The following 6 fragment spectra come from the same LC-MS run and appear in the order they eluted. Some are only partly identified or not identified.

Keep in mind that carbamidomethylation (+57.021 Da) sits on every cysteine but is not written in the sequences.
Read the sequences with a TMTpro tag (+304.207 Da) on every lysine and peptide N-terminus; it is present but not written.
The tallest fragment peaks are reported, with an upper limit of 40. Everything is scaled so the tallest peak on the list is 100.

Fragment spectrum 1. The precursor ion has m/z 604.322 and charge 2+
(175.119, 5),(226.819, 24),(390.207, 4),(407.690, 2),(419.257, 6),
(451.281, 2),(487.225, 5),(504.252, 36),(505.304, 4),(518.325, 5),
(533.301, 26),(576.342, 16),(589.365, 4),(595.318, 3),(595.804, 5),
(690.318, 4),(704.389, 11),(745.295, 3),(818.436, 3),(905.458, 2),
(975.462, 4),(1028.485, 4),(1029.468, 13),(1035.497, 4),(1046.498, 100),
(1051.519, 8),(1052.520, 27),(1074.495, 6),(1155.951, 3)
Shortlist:
1. NVADNSGAR (0.99)
Monoisotopic mass: 1206.6278 Da
Bond coverage: 7 of 8
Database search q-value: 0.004
Peptide ends: one end was not made by the enzyme
Ions assigned:
* 175.119 = y(1)+
* 390.207 = y(4)+
* 419.257 = b(1)+
* 487.225 = y(5)-NH3+
* 504.252 = y(5)+
* 518.325 = b(2)+
* 589.365 = b(3)+
* 595.318 = prec-H2O++
* 595.804 = prec-NH3++
* 690.318 = y(7)+
* 704.389 = b(4)+
* 818.436 = b(5)+
* 905.458 = b(6)+

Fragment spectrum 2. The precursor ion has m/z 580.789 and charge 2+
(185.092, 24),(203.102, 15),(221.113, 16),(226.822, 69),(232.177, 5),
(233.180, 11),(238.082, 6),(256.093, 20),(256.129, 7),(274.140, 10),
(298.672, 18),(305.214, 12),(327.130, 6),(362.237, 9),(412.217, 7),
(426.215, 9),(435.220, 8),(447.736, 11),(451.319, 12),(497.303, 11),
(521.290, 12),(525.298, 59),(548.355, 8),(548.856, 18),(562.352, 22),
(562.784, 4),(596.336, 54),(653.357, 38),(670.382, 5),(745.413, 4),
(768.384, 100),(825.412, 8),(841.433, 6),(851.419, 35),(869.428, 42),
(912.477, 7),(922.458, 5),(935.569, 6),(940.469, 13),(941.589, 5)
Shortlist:
1. GYAGDTATT (0.99)
Monoisotopic mass: 1159.5682 Da
Bond coverage: 7 of 8
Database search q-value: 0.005
Peptide ends: one end was not made by the enzyme
Ions assigned:
* 203.102 = y(2)-H2O+
* 221.113 = y(2)+
* 274.140 = y(3)-H2O+
* 305.214 = tag ion
* 362.237 = b(1)+
* 497.303 = a(2)+
* 525.298 = b(2)+
* 596.336 = b(3)+
* 653.357 = b(4)+
* 768.384 = b(5)+
* 841.433 = a(6)+
* 851.419 = b(6)-H2O+
* 869.428 = b(6)+
* 912.477 = a(7)+
* 922.458 = b(7)-H2O+
* 940.469 = b(7)+

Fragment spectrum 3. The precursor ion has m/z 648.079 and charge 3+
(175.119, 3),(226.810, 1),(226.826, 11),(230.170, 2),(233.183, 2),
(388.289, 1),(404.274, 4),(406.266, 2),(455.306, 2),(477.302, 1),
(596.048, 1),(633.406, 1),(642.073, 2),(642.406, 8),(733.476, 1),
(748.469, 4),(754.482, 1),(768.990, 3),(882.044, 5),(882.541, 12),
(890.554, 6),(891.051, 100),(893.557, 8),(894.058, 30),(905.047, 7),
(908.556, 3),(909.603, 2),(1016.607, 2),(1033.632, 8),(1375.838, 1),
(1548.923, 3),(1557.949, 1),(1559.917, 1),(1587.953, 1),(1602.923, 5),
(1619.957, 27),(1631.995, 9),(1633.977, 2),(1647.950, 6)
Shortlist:
1. TAKPETVKR (0.85)
Monoisotopic mass: 1941.2193 Da
Bond coverage: 5 of 8
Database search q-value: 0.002
Peptide ends: one end was not made by the enzyme
Ions assigned:
* 175.119 = y(1)+
* 404.274 = y(4)++
* 406.266 = b(1)+
* 455.306 = b(3)++
* 477.302 = b(2)+
* 642.073 = prec-H2O+++
* 642.406 = prec-NH3+++
* 733.476 = y(7)++
* 768.990 = y(8)++
* 909.603 = b(3)+
* 1016.607 = y(6)-NH3+
* 1033.632 = y(6)+

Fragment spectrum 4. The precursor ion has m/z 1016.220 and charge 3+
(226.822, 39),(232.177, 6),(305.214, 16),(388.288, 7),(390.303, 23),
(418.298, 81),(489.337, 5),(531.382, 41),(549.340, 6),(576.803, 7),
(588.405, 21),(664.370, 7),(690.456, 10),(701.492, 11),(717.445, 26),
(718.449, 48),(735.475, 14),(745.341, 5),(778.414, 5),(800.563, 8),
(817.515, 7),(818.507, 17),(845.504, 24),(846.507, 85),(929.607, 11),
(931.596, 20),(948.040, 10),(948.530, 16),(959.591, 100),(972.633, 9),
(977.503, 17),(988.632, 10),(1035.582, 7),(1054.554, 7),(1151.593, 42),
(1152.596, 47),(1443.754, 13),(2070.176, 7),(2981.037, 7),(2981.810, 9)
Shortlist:
1. LMDNQAPTTSVKPPSGPNGAWLR isolated at M+1 (0.90)
Monoisotopic mass: 3044.6363 Da
Bond coverage: 7 of 22
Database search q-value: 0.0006
Ions assigned:
* 305.214 = tag ion
* 390.303 = a(1)+
* 418.298 = b(1)+
* 549.340 = b(2)+
* 664.370 = b(3)+
* 778.414 = b(4)+
* 948.040 = b(12)++
* 977.503 = b(6)+
* 1054.554 = y(10)+
* 1151.593 = y(11)+
* 1152.596 = y(11)+ M+1

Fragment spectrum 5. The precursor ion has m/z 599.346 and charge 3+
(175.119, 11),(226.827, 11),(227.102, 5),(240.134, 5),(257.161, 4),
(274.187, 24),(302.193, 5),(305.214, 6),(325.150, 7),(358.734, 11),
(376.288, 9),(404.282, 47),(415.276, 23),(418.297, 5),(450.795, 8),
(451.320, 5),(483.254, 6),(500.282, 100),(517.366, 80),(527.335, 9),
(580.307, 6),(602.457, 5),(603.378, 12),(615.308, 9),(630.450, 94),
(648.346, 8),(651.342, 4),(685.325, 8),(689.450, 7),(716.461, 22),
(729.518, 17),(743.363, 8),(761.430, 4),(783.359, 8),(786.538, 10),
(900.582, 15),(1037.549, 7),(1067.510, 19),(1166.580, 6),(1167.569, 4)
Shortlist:
1. VILVGNLGQ[Ammonia-loss]DPEVR (0.30)
Ions assigned:
* 175.119 = y(1)+
* 227.102 = internal PE
* 257.161 = y(2)-NH3+
* 274.187 = y(2)+
* 305.214 = tag ion
* 376.288 = a(1)+
* 404.282 = b(1)+
* 483.254 = y(4)-NH3+
* 500.282 = y(4)+
* 517.366 = b(2)+
* 602.457 = a(3)+
* 615.308 = y(5)+
* 630.450 = b(3)+
* 729.518 = b(4)+
* 783.359 = y(7)+
* 786.538 = b(5)+
* 900.582 = b(6)+
* 1067.510 = y(10)+
* 1166.580 = y(11)+

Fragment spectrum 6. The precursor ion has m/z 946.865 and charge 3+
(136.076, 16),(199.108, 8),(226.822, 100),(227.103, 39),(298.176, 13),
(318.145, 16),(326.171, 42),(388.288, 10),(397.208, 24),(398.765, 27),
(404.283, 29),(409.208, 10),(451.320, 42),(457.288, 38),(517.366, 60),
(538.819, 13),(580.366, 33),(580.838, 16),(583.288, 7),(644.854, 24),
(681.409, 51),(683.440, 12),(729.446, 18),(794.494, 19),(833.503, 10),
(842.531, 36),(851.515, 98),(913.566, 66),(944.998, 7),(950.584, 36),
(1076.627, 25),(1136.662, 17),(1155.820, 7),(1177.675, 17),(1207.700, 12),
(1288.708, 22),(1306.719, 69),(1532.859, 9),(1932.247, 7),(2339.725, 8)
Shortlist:
1. VIPS[Formyl]IAYTEPEVAWVGLTEK (0.85)
Monoisotopic mass: 2837.5712 Da
Bond coverage: 16 of 19
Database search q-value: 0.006
Ions assigned:
* 136.076 = Y immonium
* 199.108 = internal EP-CO
* 227.103 = internal EP
* 326.171 = internal IPS[Formyl]
* 397.208 = internal PS[Formyl]IA
* 404.283 = b(1)+
* 451.320 = y(1)+
* 517.366 = b(2)+
* 580.366 = y(2)+
* 583.288 = internal PEVAW
* 681.409 = y(3)+
* 729.446 = b(4)+
* 794.494 = y(4)+
* 833.503 = y(5)-H2O+
* 842.531 = b(5)+
* 851.515 = y(5)+
* 913.566 = b(6)+
* 950.584 = y(6)+
* 1076.627 = b(7)+
* 1136.662 = y(7)+
* 1177.675 = b(8)+
* 1207.700 = y(8)+
* 1288.708 = b(9)-H2O+
* 1306.719 = b(9)+
* 1532.859 = y(11)+

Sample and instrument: For digestion, trypsin was used. Note that the instrument was Orbitrap Fusion Lumos.